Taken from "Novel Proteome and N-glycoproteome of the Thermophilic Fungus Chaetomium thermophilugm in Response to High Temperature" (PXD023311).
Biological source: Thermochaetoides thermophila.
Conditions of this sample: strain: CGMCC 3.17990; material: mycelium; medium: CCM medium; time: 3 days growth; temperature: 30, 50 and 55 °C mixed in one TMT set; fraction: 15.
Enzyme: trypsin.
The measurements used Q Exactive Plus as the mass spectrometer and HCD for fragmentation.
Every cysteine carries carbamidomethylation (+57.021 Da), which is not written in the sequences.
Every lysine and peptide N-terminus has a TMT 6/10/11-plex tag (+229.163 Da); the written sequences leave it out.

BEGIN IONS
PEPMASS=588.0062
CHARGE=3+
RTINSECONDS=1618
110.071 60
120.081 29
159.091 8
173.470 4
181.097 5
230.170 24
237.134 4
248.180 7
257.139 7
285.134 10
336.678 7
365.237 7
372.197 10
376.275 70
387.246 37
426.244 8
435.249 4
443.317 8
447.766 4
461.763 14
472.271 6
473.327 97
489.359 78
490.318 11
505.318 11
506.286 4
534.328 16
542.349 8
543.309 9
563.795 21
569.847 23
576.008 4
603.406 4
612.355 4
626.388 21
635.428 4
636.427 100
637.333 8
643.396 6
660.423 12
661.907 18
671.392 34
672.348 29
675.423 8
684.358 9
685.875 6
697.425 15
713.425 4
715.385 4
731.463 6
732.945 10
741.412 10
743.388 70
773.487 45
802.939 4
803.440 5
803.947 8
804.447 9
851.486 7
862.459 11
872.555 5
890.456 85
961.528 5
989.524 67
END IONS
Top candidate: NQAEAFVHFLK
Match confidence: 0.99
PTMs: only the fixed ones; Molecular formula: C77[13C]8H130N18[15N]2O20; Precursor error: -0.7 ppm; Intensity explained: 63%; Cleavages seen: 9 of 10; Observed mass: 1760.997 Da
Peak labels:
376.275	y(1)
489.359	y(2)
636.427	y(3)
773.487	y(4)
387.246	y(4)++
872.555	y(5)
472.271	b(2)
543.309	b(3)
672.348	b(4)
743.388	b(5)
890.456	b(6)
989.524	b(7)
563.795	b(8)++
637.333	b(9)++
862.459	a(6)
961.528	a(7)
237.134	internal VH
257.139	internal HF-CO
285.134	internal HF
110.071	imm. H
120.081	imm. F
230.170	cleaved tag